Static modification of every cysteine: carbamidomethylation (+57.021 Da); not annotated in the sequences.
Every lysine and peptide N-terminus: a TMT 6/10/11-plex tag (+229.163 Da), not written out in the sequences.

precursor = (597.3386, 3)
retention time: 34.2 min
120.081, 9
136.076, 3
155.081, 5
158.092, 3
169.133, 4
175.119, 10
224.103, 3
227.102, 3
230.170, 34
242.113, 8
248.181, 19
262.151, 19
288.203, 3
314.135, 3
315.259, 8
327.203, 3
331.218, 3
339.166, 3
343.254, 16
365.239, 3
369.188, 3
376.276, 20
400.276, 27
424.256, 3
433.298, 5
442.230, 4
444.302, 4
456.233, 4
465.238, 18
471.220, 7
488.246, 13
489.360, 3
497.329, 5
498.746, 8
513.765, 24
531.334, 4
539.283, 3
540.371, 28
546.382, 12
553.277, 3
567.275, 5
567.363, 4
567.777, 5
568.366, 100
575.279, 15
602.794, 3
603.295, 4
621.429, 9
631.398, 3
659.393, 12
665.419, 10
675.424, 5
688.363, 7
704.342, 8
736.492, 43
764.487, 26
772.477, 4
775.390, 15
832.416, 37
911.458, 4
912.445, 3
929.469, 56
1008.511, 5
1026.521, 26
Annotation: 155.08 = internal-GP, 158.09 = y1-NH3, 175.12 = y1, 224.10 = internal-PGS-H2O, 227.10 = internal-PE, 230.17 = intact tag, 242.11 = internal-PGS, 262.15 = y2, 314.14 = internal-SPE, 315.26 = a1, 339.17 = internal-PPGS, 343.25 = b1, 400.28 = b2, 442.23 = internal-PGSLS, 456.23 = y9-H2O^2, 465.24 = y9^2, 471.22 = y4-NH3, 488.25 = y4, 497.33 = b3, 513.77 = y10^2, 539.28 = internal-PPGSLS, 540.37 = a4, 568.37 = b4, 575.28 = y5, 665.42 = b5, 688.36 = y6, 736.49 = a6, 764.49 = b6, 775.39 = y7, 832.42 = y8, 911.46 = y9-H2O, 912.45 = y9-NH3, 929.47 = y9, 1008.51 = y10-H2O, 1026.52 = y10
Putative peptide: LGPAPVPPGSLSPESR (confidence 0.99)
Chemical formula: C77[13C]4H133N20[15N]O24
Calculated mass: 1788.9937 Da
Cleavages seen: 14 of 15
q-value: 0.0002
Source protein: ADP-dependent glucokinase (Adpgk, G3V784)
Position in protein: 41-56
Protein's organism: Rattus norvegicus
Neutral mass: 1788.994 Da

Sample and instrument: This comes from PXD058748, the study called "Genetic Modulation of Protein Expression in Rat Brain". Organism: Rattus norvegicus. Sample conditions: material: whole brain. The digesting enzyme was trypsin. Instrument: Orbitrap Fusion, HCD.